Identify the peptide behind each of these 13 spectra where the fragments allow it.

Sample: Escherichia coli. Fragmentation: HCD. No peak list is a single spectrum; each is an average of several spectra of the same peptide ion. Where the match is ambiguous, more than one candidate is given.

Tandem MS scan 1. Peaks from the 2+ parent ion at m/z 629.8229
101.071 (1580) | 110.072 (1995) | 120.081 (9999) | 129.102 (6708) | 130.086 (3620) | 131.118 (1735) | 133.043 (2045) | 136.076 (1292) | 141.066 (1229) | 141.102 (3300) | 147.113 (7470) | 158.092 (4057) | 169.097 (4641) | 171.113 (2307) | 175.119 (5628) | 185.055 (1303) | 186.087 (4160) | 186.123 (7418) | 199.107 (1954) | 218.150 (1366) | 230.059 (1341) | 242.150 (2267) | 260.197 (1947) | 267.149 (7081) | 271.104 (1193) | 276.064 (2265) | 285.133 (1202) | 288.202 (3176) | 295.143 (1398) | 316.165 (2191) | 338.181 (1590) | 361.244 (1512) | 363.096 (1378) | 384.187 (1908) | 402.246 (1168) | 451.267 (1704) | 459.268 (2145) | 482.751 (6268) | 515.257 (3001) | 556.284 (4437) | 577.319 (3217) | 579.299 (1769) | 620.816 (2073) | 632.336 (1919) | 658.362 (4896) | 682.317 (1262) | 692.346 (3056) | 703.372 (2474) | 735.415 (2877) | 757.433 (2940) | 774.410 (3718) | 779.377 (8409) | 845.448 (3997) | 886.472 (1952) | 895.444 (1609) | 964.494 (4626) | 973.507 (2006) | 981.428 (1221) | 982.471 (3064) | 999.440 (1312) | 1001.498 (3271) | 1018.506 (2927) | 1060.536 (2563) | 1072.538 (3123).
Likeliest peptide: TPSQAAASAIGER
Assignment confidence: 99%
Theoretical neutral mass: 1257.6313 Da
Matched intensity: 21%
Bond coverage: 8 of 12
Protein's organism: Escherichia coli
Fragment annotation: 175.12 = y(1) | 632.34 = y(6) | 703.37 = y(7) | 774.41 = y(8) | 845.45 = y(9) | 973.51 = y(10) | 1060.54 = y(11) | 579.30 = y(12)++ | 199.11 = b(2) | 158.09 = y(1)-NH3 | 171.11 = a(2) | 620.82 = prec-H2O++ | 242.15 = internal AIG | 384.19 = internal PSQA | 101.07 = Imm-Q

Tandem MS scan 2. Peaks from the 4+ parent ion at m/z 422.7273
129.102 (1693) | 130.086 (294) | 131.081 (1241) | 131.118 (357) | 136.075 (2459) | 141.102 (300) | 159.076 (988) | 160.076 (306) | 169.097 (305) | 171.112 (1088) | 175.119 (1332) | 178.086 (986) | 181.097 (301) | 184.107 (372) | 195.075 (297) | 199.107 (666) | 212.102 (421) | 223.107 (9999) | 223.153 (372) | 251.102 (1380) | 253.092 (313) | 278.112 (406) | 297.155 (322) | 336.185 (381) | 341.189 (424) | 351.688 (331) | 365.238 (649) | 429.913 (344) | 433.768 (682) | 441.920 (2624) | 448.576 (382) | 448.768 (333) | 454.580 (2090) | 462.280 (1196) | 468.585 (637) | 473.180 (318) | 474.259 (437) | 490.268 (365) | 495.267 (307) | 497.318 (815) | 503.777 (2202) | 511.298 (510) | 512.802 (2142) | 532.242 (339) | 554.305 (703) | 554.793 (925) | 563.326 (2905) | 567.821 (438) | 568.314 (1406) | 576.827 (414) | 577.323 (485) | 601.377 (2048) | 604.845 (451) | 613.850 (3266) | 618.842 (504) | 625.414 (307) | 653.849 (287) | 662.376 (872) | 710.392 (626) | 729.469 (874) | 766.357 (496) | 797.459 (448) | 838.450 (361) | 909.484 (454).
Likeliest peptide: SYNPTTTGHKGQIKR
Assignment confidence: 99%
Theoretical neutral mass: 1686.8802 Da
Matched intensity: 63%
Bond coverage: 10 of 14
Protein's organism: Escherichia coli
Fragment annotation: 175.12 = y(1) | 601.38 = y(5) | 729.47 = y(6) | 365.24 = y(6)++ | 433.77 = y(7)++ | 462.28 = y(8)++ | 512.80 = y(9)++ | 563.33 = y(10)++ | 613.85 = y(11)++ | 662.38 = y(12)++ | 441.92 = y(12)+++ | 251.10 = b(2) | 604.85 = y(11)-H2O++ | 710.39 = y(13)-H2O++ | 223.11 = a(2) | 131.08 = internal TG-CO | 159.08 = internal TG | 171.11 = internal PT-CO | 181.10 = internal PT-H2O | 184.11 = internal NP-CO | 199.11 = internal PT | 212.10 = internal NP | 278.11 = internal YN | 136.08 = Imm-Y

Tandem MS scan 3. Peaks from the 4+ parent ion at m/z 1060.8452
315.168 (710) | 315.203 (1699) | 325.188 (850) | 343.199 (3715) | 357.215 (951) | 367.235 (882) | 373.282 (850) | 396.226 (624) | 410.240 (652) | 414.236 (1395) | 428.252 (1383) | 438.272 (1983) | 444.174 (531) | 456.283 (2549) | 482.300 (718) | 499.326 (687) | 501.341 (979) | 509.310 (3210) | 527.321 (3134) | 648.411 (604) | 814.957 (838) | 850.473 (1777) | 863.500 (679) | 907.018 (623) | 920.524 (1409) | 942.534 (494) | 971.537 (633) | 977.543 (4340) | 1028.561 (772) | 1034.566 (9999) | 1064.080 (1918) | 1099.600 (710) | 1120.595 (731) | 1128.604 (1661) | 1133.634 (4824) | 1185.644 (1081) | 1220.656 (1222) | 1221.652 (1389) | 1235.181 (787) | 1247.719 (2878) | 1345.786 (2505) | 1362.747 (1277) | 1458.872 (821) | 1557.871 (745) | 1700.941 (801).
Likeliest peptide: TAAVLAPLGVSVTGIHSVVDPVAAIENAEIVIVGGGNTFQLLK
Assignment confidence: 90%
Theoretical neutral mass: 4239.3519 Da
Matched intensity: 65%
Bond coverage: 13 of 42
Protein's organism: Escherichia coli
Fragment annotation: 373.28 = y(3) | 501.34 = y(4) | 648.41 = y(5) | 863.50 = y(7) | 920.52 = y(8) | 977.54 = y(9) | 1034.57 = y(10) | 1133.63 = y(11) | 1345.79 = y(13) | 1458.87 = y(14) | 343.20 = b(4) | 456.28 = b(5) | 527.32 = b(6) | 325.19 = b(4)-H2O | 438.27 = b(5)-H2O | 509.31 = b(6)-H2O | 315.20 = a(4) | 499.33 = a(6) | 357.22 = internal LGVS | 367.24 = internal PLGV | 444.17 = internal ENAE

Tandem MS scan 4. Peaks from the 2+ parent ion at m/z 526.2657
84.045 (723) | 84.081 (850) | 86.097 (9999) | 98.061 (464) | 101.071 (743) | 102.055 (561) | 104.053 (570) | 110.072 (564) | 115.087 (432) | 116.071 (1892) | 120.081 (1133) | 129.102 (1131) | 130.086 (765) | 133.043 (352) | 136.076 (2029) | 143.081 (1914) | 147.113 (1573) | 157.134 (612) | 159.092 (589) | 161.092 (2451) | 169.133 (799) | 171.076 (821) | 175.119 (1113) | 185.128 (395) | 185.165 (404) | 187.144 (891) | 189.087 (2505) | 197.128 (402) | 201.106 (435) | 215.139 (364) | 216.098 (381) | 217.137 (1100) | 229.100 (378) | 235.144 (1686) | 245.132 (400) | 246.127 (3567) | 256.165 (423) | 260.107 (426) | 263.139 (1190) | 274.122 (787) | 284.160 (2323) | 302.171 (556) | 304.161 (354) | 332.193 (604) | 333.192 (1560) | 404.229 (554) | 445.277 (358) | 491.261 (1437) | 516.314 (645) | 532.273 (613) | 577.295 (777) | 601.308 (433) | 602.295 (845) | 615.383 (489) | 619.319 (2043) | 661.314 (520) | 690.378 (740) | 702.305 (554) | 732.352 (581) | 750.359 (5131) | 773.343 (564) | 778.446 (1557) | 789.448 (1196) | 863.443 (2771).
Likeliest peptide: STIMQSAWK
Assignment confidence: 99%
Theoretical neutral mass: 1050.5168 Da
Matched intensity: 60%
Bond coverage: 7 of 8
Protein's organism: Escherichia coli
Fragment annotation: 147.11 = y(1) | 333.19 = y(2) | 404.23 = y(3) | 491.26 = y(4) | 619.32 = y(5) | 750.36 = y(6) | 863.44 = y(7) | 189.09 = b(2) | 302.17 = b(3) | 129.10 = y(1)-H2O | 130.09 = y(1)-NH3 | 601.31 = y(5)-H2O | 602.30 = y(5)-NH3 | 732.35 = y(6)-H2O | 171.08 = b(2)-H2O | 284.16 = b(3)-H2O | 161.09 = a(2) | 187.14 = internal TI-CO | 197.13 = internal TI-H2O | 215.14 = internal TI | 216.10 = internal QS | 217.14 = internal IM-CO | 245.13 = internal IM | 260.11 = internal MQ | 84.05 = Imm-Q-NH3 | 84.08 = Imm-K-NH3 | 86.10 = Imm-L/I | 101.07 = Imm-Q | 104.05 = Imm-M | 159.09 = Imm-W

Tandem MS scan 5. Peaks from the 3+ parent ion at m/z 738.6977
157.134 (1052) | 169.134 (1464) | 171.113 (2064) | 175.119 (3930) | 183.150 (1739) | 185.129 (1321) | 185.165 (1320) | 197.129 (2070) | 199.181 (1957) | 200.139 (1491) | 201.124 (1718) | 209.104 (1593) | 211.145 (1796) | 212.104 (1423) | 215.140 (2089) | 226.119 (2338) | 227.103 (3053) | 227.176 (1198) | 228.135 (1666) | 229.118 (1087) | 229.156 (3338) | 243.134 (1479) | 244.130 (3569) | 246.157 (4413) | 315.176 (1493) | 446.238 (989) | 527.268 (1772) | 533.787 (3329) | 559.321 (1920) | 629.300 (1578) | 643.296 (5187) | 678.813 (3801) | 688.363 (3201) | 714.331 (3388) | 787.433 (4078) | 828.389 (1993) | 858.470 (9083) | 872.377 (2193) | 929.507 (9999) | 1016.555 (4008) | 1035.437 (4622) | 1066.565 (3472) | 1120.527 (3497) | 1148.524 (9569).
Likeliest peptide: TGRPDEESYLHAAVELAEAR
Assignment confidence: 99%
Theoretical neutral mass: 2213.0713 Da
Matched intensity: 72%
Bond coverage: 12 of 19
Protein's organism: Escherichia coli
Fragment annotation: 175.12 = y(1) | 246.16 = y(2) | 446.24 = y(4) | 559.32 = y(5) | 688.36 = y(6) | 787.43 = y(7) | 858.47 = y(8) | 929.51 = y(9) | 1066.57 = y(10) | 533.79 = y(10)++ | 315.18 = b(3) | 872.38 = b(8) | 1035.44 = b(9) | 1148.52 = b(10) | 643.30 = b(11)++ | 678.81 = b(12)++ | 714.33 = b(13)++ | 828.39 = b(15)++ | 1120.53 = a(10) | 157.13 = internal LA-CO | 171.11 = internal AV | 185.13 = internal LA | 201.12 = internal VE-CO | 209.10 = internal HA | 215.14 = internal EL-CO | 229.12 = internal VE | 243.13 = internal EL

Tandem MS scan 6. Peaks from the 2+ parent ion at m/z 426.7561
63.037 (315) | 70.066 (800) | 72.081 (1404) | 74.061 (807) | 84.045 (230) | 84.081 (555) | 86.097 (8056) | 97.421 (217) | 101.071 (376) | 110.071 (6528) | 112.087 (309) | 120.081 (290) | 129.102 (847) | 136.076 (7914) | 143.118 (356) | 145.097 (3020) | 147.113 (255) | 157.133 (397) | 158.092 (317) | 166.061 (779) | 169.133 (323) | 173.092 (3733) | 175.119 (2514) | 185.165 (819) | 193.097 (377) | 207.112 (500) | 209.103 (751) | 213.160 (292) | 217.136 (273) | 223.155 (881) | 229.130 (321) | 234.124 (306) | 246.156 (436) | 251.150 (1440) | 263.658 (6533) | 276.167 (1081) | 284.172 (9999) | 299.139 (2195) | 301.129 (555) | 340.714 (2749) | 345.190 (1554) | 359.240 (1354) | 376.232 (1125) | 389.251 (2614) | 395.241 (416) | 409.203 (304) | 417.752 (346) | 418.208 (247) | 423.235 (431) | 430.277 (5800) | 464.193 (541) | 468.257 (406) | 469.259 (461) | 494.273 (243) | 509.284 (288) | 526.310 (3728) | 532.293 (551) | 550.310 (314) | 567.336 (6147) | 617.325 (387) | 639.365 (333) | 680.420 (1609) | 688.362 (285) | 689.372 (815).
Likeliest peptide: TAIHALAR
Assignment confidence: 99%
Theoretical neutral mass: 851.4977 Da
Matched intensity: 60%
Bond coverage: 7 of 7
Protein's organism: Escherichia coli
Fragment annotation: 175.12 = y(1) | 246.16 = y(2) | 359.24 = y(3) | 430.28 = y(4) | 567.34 = y(5) | 284.17 = y(5)++ | 680.42 = y(6) | 340.71 = y(6)++ | 376.23 = y(7)++ | 173.09 = b(2) | 423.24 = b(4) | 494.27 = b(5) | 158.09 = y(1)-NH3 | 229.13 = y(2)-NH3 | 550.31 = y(5)-NH3 | 74.06 = a(1) | 145.10 = a(2) | 395.24 = a(4) | 417.75 = prec-H2O++ | 209.10 = internal HA | 223.16 = internal IH-CO | 251.15 = internal IH | 86.10 = Imm-L/I | 110.07 = Imm-H | 112.09 = Imm-R-NH3

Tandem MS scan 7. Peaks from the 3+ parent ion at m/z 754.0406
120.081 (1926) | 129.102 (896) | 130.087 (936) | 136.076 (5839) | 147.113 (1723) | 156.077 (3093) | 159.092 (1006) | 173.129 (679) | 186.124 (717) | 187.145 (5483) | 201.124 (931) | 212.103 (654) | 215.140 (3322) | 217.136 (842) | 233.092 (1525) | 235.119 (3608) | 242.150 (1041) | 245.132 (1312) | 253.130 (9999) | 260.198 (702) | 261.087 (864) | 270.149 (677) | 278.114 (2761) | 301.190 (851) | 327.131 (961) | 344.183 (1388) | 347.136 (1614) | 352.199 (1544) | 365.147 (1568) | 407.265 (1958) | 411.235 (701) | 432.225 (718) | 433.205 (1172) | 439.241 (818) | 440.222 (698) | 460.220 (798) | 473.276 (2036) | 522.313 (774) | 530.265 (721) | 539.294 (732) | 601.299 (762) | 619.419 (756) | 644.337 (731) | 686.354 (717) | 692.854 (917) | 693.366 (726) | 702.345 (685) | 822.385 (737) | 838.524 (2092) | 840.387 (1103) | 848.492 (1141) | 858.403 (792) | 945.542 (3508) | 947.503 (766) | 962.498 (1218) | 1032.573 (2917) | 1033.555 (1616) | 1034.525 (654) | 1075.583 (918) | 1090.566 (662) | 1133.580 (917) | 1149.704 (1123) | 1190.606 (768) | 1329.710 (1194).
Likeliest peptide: TLEWATSSPPPFYNFAVVPH
Assignment confidence: 99%
Theoretical neutral mass: 2259.1001 Da
Matched intensity: 51%
Bond coverage: 11 of 19
Protein's organism: Escherichia coli
Fragment annotation: 156.08 = y(1) | 253.13 = y(2) | 352.20 = y(3) | 1190.61 = y(10) | 644.34 = y(11)++ | 692.85 = y(12)++ | 215.14 = b(2) | 344.18 = b(3) | 530.27 = b(4) | 601.30 = b(5) | 702.35 = b(6) | 235.12 = y(2)-H2O | 858.40 = b(8)-H2O | 187.15 = a(2) | 217.14 = internal PF-CO | 245.13 = internal PF | 278.11 = internal YN | 432.23 = internal NFAV | 439.24 = internal PPPF | 120.08 = Imm-F | 136.08 = Imm-Y | 159.09 = Imm-W | 693.37 = y(12)++ isotope

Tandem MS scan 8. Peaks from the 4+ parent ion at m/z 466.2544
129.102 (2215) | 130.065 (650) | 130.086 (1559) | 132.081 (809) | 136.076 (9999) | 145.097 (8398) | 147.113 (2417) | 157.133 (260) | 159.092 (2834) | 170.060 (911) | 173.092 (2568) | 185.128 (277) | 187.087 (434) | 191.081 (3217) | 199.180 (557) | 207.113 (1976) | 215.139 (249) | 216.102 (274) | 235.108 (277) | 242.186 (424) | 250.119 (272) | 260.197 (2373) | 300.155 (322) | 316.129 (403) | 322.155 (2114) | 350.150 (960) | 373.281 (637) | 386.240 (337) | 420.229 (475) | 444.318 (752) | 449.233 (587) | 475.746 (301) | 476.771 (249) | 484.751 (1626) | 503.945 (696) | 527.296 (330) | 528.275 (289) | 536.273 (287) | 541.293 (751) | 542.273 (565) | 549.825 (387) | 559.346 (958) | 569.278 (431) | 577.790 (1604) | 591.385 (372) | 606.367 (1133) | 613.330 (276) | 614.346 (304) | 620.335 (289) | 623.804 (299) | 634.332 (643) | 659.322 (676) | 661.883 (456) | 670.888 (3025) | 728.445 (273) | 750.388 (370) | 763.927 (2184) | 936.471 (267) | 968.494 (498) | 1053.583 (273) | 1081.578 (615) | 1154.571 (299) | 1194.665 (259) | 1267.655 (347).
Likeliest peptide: TAYWELVRDHFAILK
Assignment confidence: 99%
Theoretical neutral mass: 1860.9887 Da
Matched intensity: 69%
Bond coverage: 11 of 14
Protein's organism: Escherichia coli
Fragment annotation: 147.11 = y(1) | 260.20 = y(2) | 373.28 = y(3) | 444.32 = y(4) | 591.39 = y(5) | 728.45 = y(6) | 549.83 = y(9)++ | 606.37 = y(10)++ | 670.89 = y(11)++ | 763.93 = y(12)++ | 173.09 = b(2) | 129.10 = y(1)-H2O | 130.09 = y(1)-NH3 | 242.19 = y(2)-H2O | 661.88 = y(11)-H2O++ | 145.10 = a(2) | 157.13 = internal AI-CO | 185.13 = internal AI | 207.11 = internal AY-CO | 235.11 = internal AY | 316.13 = internal WE | 322.16 = internal YW-CO | 350.15 = internal YW | 528.28 = internal WELV | 136.08 = Imm-Y | 159.09 = Imm-W

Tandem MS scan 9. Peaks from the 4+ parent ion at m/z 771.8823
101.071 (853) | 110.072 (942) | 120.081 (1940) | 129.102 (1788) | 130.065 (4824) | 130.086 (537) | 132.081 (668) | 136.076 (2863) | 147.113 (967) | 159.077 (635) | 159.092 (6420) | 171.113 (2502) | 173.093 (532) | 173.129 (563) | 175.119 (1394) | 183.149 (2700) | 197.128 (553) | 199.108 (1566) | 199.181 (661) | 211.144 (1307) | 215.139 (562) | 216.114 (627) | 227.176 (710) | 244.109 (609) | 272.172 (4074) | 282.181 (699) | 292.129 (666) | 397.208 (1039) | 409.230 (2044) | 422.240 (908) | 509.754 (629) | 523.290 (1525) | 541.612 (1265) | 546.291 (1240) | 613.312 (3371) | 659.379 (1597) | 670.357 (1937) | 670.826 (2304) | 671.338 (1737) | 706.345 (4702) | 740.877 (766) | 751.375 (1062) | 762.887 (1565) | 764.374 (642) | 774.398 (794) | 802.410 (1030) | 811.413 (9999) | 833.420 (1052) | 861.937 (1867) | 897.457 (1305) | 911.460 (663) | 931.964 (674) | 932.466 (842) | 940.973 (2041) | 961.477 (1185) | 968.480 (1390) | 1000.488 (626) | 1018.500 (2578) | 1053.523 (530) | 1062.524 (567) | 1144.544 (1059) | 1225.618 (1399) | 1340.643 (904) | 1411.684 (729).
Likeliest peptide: TPPAGVFYQGWSATPIAN[Deamidated]GSLGHDIHHPR
Assignment confidence: 98%
Theoretical neutral mass: 3083.5002 Da
Matched intensity: 84%
Bond coverage: 22 of 28
Fragment annotation: 175.12 = y(1) | 272.17 = y(2) | 409.23 = y(3) | 546.29 = y(4) | 659.38 = y(5) | 774.40 = y(6) | 911.46 = y(7) | 968.48 = y(8) | 1225.62 = y(11) | 613.31 = y(11)++ | 1340.64 = y(12) | 670.83 = y(12)++ | 1411.68 = y(13) | 706.35 = y(13)++ | 762.89 = y(14)++ | 811.41 = y(15)++ | 861.94 = y(16)++ | 897.46 = y(17)++ | 940.97 = y(18)++ | 1062.52 = y(20)++ | 751.38 = y(21)+++ | 199.11 = b(2) | 523.29 = b(6) | 670.36 = b(7) | 833.42 = b(8) | 961.48 = b(9) | 1018.50 = b(10) | 802.41 = y(15)-H2O++ | 931.96 = y(18)-H2O++ | 932.47 = y(18)-NH3++ | 1053.52 = y(20)-H2O++ | 1000.49 = b(10)-H2O | 171.11 = a(2) | 159.08 = internal SA | 173.09 = internal AT | 183.15 = internal PI-CO | 211.14 = internal PI | 216.11 = internal GW-CO | 244.11 = internal GW | 282.18 = internal PIA | 292.13 = internal YQ | 397.21 = internal PIAN[Deamidated] | 422.24 = internal PPAGV | 101.07 = Imm-Q | 110.07 = Imm-H | 120.08 = Imm-F | 136.08 = Imm-Y | 159.09 = Imm-W | 671.34 = y(12)++ isotope

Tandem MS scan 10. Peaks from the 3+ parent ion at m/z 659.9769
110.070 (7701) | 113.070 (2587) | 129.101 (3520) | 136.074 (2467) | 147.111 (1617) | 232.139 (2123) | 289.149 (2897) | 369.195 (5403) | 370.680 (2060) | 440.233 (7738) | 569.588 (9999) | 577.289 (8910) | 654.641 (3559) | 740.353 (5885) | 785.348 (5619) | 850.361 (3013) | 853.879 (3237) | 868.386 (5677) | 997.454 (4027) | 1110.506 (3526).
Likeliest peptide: TGIHNEDTIEQYHAHGR
Assignment confidence: 99%
Theoretical neutral mass: 1976.9089 Da
Matched intensity: 81%
Bond coverage: 9 of 16
Protein's organism: Escherichia coli
Fragment annotation: 232.14 = y(2) | 369.20 = y(3) | 440.23 = y(4) | 577.29 = y(5) | 289.15 = y(5)++ | 740.35 = y(6) | 370.68 = y(6)++ | 997.45 = y(8) | 785.35 = y(13)++ | 853.88 = y(14)++ | 569.59 = y(14)+++ | 1110.51 = b(10) | 850.36 = b(8)-H2O | 110.07 = Imm-H | 136.07 = Imm-Y

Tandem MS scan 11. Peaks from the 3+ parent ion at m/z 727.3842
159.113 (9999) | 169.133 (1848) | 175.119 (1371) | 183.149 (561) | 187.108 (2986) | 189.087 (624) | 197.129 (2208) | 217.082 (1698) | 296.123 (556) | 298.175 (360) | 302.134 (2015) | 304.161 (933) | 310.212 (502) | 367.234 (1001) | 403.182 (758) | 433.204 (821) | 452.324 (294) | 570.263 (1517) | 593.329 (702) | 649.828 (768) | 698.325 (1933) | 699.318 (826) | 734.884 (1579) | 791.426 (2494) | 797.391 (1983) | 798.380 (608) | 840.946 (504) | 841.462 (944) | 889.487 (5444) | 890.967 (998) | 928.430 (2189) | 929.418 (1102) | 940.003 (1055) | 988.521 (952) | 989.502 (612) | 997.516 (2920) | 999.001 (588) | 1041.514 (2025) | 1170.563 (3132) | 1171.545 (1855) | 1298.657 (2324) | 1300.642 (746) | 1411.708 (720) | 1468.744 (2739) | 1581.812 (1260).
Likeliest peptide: SVDTPVIGLKELMVQHEER
Assignment confidence: 99%
Theoretical neutral mass: 2179.1307 Da
Matched intensity: 90%
Bond coverage: 16 of 18
Protein's organism: Escherichia coli
Fragment annotation: 175.12 = y(1) | 304.16 = y(2) | 433.20 = y(3) | 570.26 = y(4) | 698.33 = y(5) | 797.39 = y(6) | 928.43 = y(7) | 1041.51 = y(8) | 1170.56 = y(9) | 1298.66 = y(10) | 649.83 = y(10)++ | 1468.74 = y(12) | 734.88 = y(12)++ | 1581.81 = y(13) | 791.43 = y(13)++ | 840.95 = y(14)++ | 889.49 = y(15)++ | 940.00 = y(16)++ | 997.52 = y(17)++ | 187.11 = b(2) | 302.13 = b(3) | 403.18 = b(4) | 988.52 = y(17)-H2O++ | 159.11 = a(2) | 169.13 = internal PV-CO | 189.09 = internal DT-CO | 197.13 = internal PV | 217.08 = internal DT | 298.18 = internal TPV | 310.21 = internal PVI | 367.23 = internal PVIG | 699.32 = y(5) isotope | 798.38 = y(6) isotope | 841.46 = y(14)++ isotope | 929.42 = y(7) isotope

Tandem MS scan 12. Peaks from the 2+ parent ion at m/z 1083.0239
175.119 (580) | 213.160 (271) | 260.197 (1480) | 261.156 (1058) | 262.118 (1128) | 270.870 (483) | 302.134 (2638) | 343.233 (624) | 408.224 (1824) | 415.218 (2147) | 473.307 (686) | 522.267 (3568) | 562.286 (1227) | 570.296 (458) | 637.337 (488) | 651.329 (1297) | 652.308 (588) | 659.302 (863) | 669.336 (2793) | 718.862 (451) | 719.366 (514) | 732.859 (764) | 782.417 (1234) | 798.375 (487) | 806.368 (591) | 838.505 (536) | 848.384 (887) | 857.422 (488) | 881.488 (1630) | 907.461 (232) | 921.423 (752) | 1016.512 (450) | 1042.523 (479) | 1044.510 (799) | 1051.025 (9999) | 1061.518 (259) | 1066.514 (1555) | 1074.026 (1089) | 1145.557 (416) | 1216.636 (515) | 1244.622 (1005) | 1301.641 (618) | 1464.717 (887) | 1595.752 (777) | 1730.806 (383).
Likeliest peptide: TGEQFERPVTVGYMYM[Oxidation]LK
Assignment confidence: 90%
Theoretical neutral mass: 2164.0333 Da
Matched intensity: 47%
Bond coverage: 8 of 17
Protein's organism: Escherichia coli
Fragment annotation: 260.20 = y(2) | 570.30 = y(4) | 921.42 = y(7) | 848.38 = b(7) | 1044.51 = b(9) | 1145.56 = b(10) | 1244.62 = b(11) | 1301.64 = b(12) | 651.33 = b(12)++ | 1464.72 = b(13) | 732.86 = b(13)++ | 1595.75 = b(14) | 798.38 = b(14)++ | 343.23 = y(3)-CH4SO | 637.34 = y(5)-CH4SO | 857.42 = y(7)-CH4SO | 1016.51 = a(9) | 1216.64 = a(11) | 1051.03 = prec-CH4SO++ | 1074.03 = prec-H2O++

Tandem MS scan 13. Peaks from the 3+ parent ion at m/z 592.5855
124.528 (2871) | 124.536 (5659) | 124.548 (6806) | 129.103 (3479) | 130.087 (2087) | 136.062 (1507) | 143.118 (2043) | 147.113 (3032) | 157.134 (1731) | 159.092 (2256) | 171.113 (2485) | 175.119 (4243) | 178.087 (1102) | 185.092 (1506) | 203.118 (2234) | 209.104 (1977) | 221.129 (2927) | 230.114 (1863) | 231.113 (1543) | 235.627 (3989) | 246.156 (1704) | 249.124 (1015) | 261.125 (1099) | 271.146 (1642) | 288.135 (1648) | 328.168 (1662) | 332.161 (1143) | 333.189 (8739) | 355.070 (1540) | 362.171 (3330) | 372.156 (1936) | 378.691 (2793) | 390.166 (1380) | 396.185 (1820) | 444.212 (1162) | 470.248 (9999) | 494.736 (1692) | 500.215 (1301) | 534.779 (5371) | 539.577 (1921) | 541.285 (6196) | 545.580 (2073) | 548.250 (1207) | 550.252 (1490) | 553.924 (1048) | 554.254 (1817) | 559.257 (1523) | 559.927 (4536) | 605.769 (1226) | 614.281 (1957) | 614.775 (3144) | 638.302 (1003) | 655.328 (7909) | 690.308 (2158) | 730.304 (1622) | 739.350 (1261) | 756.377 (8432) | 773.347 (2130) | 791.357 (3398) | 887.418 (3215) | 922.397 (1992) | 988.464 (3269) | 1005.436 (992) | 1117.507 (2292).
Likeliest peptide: TFT[Phospho]TQETMTNAHSAR
Assignment confidence: 50%
Other candidates: T[Phospho]FTTQETMTNAHSAR 35%; TFTT[Phospho]QETMTNAHSAR 15%
Protein's organism: Escherichia coli
Fragment annotation for the first candidate: 175.12 = y(1) | 246.16 = y(2) | 333.19 = y(3) | 470.25 = y(4) | 235.63 = y(4)++ | 541.29 = y(5) | 271.15 = y(5)++ | 655.33 = y(6) | 328.17 = y(6)++ | 756.38 = y(7) | 378.69 = y(7)++ | 887.42 = y(8) | 444.21 = y(8)++ | 988.46 = y(9) | 494.74 = y(9)++ | 1117.51 = y(10) | 559.26 = y(10)++ | 249.12 = b(2) | 638.30 = y(6)-NH3 | 739.35 = y(7)-NH3 | 550.25 = y(10)-H2O++ | 614.28 = y(11)-H2O++ | 614.78 = y(11)-NH3++ | 231.11 = b(2)-H2O | 332.16 = b(3)-H3PO4 | 690.31 = b(6)-H3PO4 | 791.36 = b(7)-H3PO4 | 922.40 = b(8)-H3PO4 | 221.13 = a(2) | 559.93 = prec-H3PO4+++ | 209.10 = internal AH | 230.11 = internal TQ